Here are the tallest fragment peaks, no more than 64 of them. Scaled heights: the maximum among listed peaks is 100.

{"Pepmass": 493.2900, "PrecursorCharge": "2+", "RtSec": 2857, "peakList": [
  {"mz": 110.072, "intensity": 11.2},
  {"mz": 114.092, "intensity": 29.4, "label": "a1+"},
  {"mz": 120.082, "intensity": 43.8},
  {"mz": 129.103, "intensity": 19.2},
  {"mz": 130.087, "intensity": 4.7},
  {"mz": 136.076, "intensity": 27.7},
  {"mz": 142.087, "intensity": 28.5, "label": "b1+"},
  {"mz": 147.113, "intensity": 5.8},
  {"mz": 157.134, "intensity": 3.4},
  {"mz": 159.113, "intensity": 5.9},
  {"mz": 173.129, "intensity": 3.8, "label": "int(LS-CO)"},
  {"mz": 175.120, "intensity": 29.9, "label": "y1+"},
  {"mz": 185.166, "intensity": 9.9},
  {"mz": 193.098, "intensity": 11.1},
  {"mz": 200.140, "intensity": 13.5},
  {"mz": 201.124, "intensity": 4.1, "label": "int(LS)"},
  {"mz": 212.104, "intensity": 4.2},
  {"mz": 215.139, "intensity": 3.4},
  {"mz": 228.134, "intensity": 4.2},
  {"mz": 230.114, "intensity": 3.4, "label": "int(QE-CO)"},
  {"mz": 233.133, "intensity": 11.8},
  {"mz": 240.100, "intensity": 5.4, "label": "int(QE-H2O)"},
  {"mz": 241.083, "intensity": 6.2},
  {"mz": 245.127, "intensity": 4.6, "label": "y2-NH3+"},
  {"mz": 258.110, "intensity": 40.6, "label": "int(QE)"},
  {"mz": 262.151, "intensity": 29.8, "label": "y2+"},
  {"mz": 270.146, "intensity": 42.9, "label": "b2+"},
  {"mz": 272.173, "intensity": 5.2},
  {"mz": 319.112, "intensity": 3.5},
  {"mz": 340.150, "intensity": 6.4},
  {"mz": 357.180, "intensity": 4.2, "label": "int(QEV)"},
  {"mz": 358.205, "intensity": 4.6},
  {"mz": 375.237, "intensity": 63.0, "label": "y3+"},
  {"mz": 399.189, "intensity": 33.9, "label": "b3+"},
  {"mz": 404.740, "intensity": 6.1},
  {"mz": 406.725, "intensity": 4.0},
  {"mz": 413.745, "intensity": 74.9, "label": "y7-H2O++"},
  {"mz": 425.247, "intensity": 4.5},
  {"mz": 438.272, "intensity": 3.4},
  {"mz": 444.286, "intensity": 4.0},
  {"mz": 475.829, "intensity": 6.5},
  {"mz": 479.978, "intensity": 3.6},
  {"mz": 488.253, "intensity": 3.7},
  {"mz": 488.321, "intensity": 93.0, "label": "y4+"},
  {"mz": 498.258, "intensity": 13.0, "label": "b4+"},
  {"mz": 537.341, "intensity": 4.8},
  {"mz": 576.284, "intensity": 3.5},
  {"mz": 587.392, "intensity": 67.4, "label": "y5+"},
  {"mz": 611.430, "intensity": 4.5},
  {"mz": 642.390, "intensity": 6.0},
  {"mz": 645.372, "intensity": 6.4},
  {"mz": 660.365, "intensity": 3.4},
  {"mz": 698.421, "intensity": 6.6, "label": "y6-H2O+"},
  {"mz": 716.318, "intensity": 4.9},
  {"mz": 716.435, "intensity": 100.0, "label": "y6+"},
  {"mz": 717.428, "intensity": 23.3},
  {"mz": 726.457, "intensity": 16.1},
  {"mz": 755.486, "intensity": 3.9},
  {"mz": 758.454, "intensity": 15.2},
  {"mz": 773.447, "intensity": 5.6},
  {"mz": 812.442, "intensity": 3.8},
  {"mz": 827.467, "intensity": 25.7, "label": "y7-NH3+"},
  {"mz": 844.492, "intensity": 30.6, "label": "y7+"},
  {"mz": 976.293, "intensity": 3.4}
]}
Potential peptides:
1) [Acetyl]-VQEVILSR | 0.99
Intensity explained: 68%; Bond coverage: 7 of 7; Species: Homo sapiens; Observed mass: 984.565 Da

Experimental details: The sample material stems from Homo sapiens. Protease: trypsin. The spectra were recorded with HCD fragmentation.